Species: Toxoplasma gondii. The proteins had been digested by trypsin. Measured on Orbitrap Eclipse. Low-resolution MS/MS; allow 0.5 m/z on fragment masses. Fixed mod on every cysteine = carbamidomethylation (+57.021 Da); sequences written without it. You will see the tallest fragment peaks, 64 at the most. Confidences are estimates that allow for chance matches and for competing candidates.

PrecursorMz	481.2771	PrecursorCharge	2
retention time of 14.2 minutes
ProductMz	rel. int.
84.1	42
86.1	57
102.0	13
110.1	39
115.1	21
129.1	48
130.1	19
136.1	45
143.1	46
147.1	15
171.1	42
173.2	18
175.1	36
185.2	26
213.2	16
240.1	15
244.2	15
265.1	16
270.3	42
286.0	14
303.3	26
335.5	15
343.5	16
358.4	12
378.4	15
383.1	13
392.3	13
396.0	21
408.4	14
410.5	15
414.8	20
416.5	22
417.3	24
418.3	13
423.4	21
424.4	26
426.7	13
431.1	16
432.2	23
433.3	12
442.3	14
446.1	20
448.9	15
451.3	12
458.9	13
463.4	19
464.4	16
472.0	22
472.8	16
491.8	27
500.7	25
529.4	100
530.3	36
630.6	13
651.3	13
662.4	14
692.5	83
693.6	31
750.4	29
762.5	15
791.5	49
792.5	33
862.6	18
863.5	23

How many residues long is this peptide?
8 residues long.

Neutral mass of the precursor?
Applying (m/z − 1.00728) × 2 yields 960.540 Da.

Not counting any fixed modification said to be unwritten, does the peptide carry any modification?
None.

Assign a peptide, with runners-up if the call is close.
VAVYPEKR
Assignment confidence: very strong, 99%
Other contenders: n/a

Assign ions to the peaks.
y1: 175.1
y2: 303.3
y3: 432.2
y4: 529.4
y5: 692.5
y6: 791.5
y7: 862.6
b2: 171.1
b3: 270.3
a2: 143.1
imm(Y): 136.1
y5 M+1: 693.6
y6 M+1: 792.5

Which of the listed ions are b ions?
b2 and b3.

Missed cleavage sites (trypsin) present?
Yes, 1: after K7.